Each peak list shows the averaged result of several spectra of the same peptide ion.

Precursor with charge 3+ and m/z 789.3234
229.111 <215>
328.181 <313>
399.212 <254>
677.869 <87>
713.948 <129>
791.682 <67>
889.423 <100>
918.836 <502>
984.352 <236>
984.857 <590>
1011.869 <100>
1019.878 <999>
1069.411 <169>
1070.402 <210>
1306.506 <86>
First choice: DLVAMDMEGVWEEMEEC(+57.02)HR [60%]
Fragment assignments: 229.111 = b(2), 328.181 = b(3), 399.212 = b(4), 918.836 = y(14)²⁺, 984.352 = y(15)²⁺, 1019.878 = y(16)²⁺, 1069.411 = y(17)²⁺

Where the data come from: Sample source (organism): Zea mays. Acquired with CID fragmentation.